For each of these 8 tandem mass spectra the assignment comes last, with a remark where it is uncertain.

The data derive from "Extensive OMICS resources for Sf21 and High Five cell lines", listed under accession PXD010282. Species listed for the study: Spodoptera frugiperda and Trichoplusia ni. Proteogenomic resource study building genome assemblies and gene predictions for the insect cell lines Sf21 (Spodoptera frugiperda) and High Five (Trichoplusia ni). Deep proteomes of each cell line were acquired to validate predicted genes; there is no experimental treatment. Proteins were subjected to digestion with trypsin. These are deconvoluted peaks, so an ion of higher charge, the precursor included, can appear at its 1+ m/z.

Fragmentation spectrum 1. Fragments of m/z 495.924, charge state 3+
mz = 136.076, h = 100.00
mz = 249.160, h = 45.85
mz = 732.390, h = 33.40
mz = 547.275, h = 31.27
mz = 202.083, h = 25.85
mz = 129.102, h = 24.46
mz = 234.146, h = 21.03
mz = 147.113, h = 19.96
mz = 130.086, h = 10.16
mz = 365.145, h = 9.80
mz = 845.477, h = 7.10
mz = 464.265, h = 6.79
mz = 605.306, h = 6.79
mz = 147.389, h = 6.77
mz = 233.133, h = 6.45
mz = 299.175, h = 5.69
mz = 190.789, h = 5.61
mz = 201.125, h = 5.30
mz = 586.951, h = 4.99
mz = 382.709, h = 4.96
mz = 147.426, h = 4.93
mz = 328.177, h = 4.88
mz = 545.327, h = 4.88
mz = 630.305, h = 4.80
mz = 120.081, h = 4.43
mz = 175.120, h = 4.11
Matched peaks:
y1 +K 147.113
y2 +S 234.146
y5 +PTD 547.275
y7 +GK 732.390
y8 +L 845.477
y11(2+) +SNY 605.306
y1-H2O 129.102
y1-NH3 130.086
a2 249.160
int IS 201.125
int SN 202.083
int SNY 365.145
immonium Y 136.076
Top candidate: YISNYLGKPTDSK (very strong, 99%)
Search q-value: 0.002
Taxon: Trichoplusia ni
Order not shown by the fragments: Y1-I2, S3-Y5, G7-K8, P9-D11

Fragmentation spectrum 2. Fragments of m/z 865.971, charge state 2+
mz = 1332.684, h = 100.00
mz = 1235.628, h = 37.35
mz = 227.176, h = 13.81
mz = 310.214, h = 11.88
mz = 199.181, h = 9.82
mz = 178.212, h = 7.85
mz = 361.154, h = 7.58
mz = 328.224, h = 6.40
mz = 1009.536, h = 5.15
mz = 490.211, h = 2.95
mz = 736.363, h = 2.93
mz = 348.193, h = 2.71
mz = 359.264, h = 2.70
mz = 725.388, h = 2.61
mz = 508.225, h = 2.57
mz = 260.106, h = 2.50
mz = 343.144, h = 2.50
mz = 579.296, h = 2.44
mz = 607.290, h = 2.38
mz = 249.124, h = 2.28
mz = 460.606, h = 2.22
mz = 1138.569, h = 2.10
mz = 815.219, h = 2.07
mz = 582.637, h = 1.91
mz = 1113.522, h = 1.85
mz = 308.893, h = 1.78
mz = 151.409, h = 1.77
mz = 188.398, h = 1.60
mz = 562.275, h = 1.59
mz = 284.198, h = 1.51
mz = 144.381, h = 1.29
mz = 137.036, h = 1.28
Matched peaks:
y6 725.388
y9 +GQV 1009.536
y10 +E 1138.569
y11 +P 1235.628
y12 +P 1332.684
b2 +II 227.176
b3 +T 328.224
b3-H2O 310.214
a2 199.181
Top candidate: IITAPPEGQVQYTSVK (strong, 90%)
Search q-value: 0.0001
Taxon: Trichoplusia ni
Order not shown by the fragments: G8-V10, Q11-K16

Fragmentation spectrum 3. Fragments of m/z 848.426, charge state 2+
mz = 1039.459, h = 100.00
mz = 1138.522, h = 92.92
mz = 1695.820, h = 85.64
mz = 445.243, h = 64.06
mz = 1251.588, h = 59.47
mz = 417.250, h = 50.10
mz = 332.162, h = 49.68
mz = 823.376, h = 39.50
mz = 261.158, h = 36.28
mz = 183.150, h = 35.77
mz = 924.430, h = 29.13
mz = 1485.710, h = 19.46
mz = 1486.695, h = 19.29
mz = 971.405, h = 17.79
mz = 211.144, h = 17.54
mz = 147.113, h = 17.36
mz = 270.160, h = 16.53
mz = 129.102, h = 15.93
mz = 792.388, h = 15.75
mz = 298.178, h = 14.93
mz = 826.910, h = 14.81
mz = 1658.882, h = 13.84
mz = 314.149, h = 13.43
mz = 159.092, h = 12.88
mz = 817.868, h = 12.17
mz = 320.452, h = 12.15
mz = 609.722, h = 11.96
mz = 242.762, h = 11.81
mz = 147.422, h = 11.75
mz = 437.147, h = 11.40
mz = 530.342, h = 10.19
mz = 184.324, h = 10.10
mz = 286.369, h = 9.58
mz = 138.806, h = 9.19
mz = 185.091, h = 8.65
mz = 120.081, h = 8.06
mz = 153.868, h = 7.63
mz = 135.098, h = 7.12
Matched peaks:
y1 +K 147.113
y2 +N 261.158
y8 823.376
y9 +T 924.430
y10 +D 1039.459
y11 +V 1138.522
y12 +L 1251.588
y14 +SF 1485.710
b2 +LP 211.144
b3 +S 298.178
b4 +F 445.243
y1-H2O 129.102
a2 183.150
a4 417.250
int PS 185.091
int PSF-H2O 314.149
int PSF 332.162
immonium F 120.081
Top candidate: LPSFLVDTSSASTENK (very strong, 99%)
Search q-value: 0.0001
Order not shown by the fragments: L1-P2, S9-E14

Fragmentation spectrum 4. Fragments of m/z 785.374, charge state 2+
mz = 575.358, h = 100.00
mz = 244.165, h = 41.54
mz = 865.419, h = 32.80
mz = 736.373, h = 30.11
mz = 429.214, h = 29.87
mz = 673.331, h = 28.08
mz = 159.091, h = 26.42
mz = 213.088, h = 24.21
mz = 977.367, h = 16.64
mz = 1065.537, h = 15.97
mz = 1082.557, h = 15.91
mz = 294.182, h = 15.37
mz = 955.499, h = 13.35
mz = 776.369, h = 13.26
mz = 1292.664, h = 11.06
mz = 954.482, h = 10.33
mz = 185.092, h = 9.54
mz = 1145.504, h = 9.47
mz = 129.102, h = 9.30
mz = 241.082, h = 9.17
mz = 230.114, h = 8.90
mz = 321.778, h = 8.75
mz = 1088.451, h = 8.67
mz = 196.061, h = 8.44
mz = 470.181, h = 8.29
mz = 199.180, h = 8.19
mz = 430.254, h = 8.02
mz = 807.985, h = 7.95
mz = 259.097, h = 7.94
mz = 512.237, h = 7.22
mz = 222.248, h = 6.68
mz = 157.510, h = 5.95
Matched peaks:
y2 +FK 294.182
y5 +PAL 575.358
y8 +TYD 954.482
y10 +GA 1082.557
b2 +QT 230.114
y1-H2O 129.102
y10-NH3 1065.537
b2-NH3 213.088
b4-H2O 470.181
parent-H2O(2+) 776.369
Top candidate: QTEEGATYDPALFK (strong, 90%)
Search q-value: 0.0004
Order not shown by the fragments: Q1-T2, G5-A6, T7-D9, P10-L12, F13-K14

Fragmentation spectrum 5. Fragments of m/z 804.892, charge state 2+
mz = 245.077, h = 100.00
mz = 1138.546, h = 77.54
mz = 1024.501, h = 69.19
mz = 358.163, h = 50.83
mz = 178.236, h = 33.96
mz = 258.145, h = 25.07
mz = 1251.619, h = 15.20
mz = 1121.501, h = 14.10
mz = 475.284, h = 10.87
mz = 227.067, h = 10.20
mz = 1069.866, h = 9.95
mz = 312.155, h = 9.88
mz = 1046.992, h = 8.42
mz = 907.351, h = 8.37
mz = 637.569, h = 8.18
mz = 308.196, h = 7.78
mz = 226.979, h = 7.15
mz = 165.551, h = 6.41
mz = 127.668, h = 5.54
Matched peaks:
y4 475.284
y9 1024.501
y10 +N 1138.546
y11 +L 1251.619
b2 +ED 245.077
b3 +L 358.163
y2-NH3 258.145
y10-NH3 1121.501
b2-H2O 227.067
Top candidate: EDLLNGEDFTTVQK (strong, 90%)
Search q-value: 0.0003
Taxon: Trichoplusia ni
Order not shown by the fragments: E1-D2, G6-T10, T11-K14

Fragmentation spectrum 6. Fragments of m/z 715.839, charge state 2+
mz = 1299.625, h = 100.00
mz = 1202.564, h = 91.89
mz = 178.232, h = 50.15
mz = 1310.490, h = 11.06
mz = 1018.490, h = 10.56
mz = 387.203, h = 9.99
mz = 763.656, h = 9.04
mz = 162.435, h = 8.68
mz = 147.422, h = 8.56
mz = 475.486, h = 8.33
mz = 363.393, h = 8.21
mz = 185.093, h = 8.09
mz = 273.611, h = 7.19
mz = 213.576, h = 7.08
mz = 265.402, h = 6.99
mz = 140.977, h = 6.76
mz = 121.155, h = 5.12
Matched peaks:
y11 1018.490
y13 +PS 1202.564
y14 +P 1299.625
int PS 185.093
Top candidate: MPPSPSSTNVGSGGR (weak, 60%)

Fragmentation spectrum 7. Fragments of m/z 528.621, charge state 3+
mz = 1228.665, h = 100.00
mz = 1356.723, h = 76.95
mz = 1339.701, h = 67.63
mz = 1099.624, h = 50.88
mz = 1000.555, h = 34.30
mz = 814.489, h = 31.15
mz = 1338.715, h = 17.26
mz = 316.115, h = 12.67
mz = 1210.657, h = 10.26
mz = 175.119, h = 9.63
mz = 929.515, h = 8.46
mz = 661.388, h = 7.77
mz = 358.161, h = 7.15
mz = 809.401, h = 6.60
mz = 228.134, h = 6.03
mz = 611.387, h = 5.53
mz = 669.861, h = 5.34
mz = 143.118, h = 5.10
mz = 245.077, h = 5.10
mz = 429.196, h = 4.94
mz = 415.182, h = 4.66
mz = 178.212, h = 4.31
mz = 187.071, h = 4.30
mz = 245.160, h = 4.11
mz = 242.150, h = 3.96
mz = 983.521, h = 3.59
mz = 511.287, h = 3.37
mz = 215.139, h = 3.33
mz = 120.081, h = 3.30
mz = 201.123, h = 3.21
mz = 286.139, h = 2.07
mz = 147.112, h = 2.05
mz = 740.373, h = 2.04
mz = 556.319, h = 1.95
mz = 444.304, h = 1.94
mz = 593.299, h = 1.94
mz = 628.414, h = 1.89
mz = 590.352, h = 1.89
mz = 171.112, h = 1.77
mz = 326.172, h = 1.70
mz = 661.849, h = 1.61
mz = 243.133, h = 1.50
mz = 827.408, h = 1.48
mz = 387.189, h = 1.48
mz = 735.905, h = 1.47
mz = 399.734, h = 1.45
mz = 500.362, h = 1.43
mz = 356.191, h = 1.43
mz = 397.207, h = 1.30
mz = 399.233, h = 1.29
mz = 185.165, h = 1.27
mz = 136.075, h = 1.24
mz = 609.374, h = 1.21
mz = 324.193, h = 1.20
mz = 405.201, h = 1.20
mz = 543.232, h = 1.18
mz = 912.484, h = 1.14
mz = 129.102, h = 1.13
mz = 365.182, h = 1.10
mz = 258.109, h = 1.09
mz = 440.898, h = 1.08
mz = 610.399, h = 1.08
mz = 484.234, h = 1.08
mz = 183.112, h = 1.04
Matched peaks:
y1 +R 175.119
y3 +LR 444.304
y6 +QLE 814.489
y7 +D 929.515
y8 +A 1000.555
y9 +V 1099.624
y10 +E 1228.665
y11 +Q 1356.723
b3 +GGL 228.134
b4 +Q 356.191
y4-NH3 556.319
y6-NH3(2+) 399.233
y7-NH3 912.484
y8-NH3 983.521
y10-H2O 1210.657
y11-H2O 1338.715
y11-NH3 1339.701
y11-H2O(2+) 669.861
int GL-CO 143.118
int GL 171.112
int AD 187.071
int LE-CO 215.139
int LQ 242.150
int LE 243.133
int QE 258.109
int VAD 286.139
int EVAD 415.182
Top candidate: GGLQEVADQLELRR (very strong, 99%)
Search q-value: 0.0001
Order not shown by the fragments: G1-L3, Q9-E11, L12-R13

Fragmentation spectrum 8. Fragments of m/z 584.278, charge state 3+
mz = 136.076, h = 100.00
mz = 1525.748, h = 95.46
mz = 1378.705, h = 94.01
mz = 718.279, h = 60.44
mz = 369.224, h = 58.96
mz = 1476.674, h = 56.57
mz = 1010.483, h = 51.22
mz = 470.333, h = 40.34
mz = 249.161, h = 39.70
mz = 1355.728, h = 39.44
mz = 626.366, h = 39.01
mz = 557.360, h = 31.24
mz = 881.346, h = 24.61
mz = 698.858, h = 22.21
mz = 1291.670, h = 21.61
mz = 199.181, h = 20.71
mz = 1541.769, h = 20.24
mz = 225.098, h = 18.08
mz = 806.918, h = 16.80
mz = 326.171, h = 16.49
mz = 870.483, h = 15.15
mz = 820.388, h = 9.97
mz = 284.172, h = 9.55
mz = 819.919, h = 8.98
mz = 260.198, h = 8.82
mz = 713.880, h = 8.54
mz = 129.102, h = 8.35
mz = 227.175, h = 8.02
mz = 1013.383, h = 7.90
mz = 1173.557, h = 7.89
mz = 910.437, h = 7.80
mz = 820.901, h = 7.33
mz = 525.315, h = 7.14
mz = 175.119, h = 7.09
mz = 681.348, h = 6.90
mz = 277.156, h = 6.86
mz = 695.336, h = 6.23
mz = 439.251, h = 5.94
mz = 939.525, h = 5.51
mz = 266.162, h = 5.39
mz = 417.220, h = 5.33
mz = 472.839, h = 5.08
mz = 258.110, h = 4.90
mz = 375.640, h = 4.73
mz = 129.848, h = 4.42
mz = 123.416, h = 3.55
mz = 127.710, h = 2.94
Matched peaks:
y2 +HK 284.172
y4 +LQ 525.315
y5 +T 626.366
y7 +ML 870.483
b2 +SH 225.098
b6 718.279
b7 +Y 881.346
y1-H2O 129.102
y2-H2O 266.162
immonium Y 136.076
Top candidate: SHSYNEYMLTLQHK (strong, 90%)
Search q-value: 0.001
Taxon: Trichoplusia ni
Order not shown by the fragments: S1-H2, S3-E6, M8-L9, L11-Q12, H13-K14